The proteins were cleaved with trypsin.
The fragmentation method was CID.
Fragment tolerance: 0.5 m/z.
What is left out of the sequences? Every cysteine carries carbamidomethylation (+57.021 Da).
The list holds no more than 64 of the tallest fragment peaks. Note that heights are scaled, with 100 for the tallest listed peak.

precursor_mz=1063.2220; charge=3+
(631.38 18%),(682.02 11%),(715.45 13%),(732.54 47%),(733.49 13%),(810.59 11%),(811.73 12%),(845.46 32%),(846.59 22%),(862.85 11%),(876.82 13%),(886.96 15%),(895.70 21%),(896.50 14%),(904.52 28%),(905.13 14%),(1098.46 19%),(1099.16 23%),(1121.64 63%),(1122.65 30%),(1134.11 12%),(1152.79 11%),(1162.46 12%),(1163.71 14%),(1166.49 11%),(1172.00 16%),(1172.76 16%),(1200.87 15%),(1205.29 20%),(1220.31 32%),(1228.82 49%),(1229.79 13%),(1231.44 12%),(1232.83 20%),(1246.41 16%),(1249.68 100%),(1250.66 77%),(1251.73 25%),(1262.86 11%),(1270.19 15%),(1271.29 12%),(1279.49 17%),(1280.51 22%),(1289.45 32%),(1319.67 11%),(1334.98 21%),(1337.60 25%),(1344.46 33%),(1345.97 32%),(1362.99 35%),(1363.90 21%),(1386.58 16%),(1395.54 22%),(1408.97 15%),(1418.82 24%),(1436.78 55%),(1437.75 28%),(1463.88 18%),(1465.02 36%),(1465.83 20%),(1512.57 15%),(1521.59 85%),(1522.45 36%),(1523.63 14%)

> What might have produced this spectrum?
  IDAVVISTQHADSVSNSTIQEFITEELIK | 99%

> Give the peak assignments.
y5 at 631.38 | y6 at 732.54 | y7 at 845.46 | y9 at 1121.64 | y10 at 1249.68 | y11 2+ at 682.02 | y12 at 1463.88 | y15 2+ at 876.82 | y23 2+ at 1289.45 | y24 2+ at 1345.97 | y25 2+ at 1395.54 | b13 at 1337.60 | b14 at 1436.78 | b23 2+ at 1228.82 | b24 2+ at 1279.49 | b27 2+ at 1465.02 | b28 2+ at 1521.59 | y6-NH3 at 715.45 | b13-H2O at 1319.67 | b16-H2O 2+ at 810.59 | b18-H2O 2+ at 904.52 | b24-H2O 2+ at 1270.19 | y6 isotope at 733.49 | y7 isotope at 846.59 | y9 isotope at 1122.65 | b14 isotope at 1437.75

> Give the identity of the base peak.
At m/z 1249.68: y10, corresponding to the last 10 residues (QEFITEELIK), charge 1+.

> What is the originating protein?
S-adenosylmethionine synthase (metK, Q6MPK2, Bdellovibrio bacteriovorus), residues 181 to 209.

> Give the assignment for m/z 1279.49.
You are looking at b24 2+ at m/z 1279.49, which corresponds to the first 24 residues (IDAVVISTQHADSVSNSTIQEFIT), charge 2+.